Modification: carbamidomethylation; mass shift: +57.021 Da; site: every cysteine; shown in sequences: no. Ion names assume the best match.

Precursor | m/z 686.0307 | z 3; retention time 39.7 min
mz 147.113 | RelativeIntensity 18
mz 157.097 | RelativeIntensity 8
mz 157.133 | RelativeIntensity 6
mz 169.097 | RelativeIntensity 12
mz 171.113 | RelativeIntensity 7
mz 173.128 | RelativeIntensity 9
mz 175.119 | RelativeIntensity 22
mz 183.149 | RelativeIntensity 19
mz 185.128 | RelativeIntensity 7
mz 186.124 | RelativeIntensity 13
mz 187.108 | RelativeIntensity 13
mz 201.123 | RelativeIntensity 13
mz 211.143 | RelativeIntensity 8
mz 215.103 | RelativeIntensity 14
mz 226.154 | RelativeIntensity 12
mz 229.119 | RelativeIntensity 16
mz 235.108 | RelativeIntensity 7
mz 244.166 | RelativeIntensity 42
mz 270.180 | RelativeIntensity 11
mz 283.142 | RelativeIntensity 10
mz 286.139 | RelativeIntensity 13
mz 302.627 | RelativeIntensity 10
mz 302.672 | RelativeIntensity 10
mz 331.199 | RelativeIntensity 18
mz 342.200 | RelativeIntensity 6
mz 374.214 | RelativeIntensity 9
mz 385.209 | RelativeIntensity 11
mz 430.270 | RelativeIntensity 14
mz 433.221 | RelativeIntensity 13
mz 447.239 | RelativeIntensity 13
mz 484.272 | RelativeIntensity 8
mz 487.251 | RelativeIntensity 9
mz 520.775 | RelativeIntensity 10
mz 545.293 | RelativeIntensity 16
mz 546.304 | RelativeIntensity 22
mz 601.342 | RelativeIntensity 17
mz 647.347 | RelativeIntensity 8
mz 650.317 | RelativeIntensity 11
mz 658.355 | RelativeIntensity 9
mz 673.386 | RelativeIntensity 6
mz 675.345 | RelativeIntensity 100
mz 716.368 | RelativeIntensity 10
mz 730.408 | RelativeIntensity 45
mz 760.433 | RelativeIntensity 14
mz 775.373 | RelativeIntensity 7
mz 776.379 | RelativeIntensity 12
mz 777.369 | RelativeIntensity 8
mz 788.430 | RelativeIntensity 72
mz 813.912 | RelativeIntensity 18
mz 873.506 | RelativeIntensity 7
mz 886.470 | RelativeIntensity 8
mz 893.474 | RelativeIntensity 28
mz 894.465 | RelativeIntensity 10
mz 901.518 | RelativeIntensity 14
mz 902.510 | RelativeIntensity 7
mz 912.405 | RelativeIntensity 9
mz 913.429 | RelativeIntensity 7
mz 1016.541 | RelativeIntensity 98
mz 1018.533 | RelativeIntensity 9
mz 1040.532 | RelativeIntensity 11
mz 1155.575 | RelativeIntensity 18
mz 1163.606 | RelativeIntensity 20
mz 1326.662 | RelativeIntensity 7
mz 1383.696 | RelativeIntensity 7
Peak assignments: y1 +K (147.113) | y2 +P (244.166) | y3 +S (331.199) | y4 +V (430.270) | y5 +D (545.293) | y6 +K (673.386) | y7 +G (730.408) | y8 +Y (893.474) | y8²⁺ (447.239) | y9 +F (1040.532) | y9²⁺ (520.775) | y10 +D (1155.575) | b3 +RFE (433.221) | b4 +I (546.304) | b5 +E (675.345) | b6 +L (788.430) | b7 +L (901.518) | b8 +D (1016.541) | b9 +F (1163.606) | b10 +Y (1326.662) | b11 +G (1383.696) | b13²⁺ +KD (813.912) | y2-H2O (226.154) | y3-H2O²⁺ (157.097) | a5 (647.347) | a6 (760.433) | int. VS-H2O (169.097) | int. GK (186.124) | int. VS (187.108) | int. LD-CO (201.123) | int. DV (215.103) | int. LD (229.119) | int. LLD (342.200)
Best match: RFEIELLDFYGKDVSPK
Conf.: 99%
Molecular formula: C96H146N22O28 | Calculated monoisotopic mass: 2055.0677 Da | Error: +1.3 ppm | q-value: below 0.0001 | Species: Echinococcus multilocularis | Measured neutral mass: 2055.070 Da

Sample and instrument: Source organism: Echinococcus multilocularis. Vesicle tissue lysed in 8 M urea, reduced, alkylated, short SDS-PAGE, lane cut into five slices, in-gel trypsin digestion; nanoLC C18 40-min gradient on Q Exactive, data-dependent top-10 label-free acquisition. Experimental condition: material: metacestode vesicle tissue; method: nanoLC C18, Q Exactive, data-dependent label-free. The protein sample was treated with trypsin for digestion. The technique used to fragment the peptides was HCD.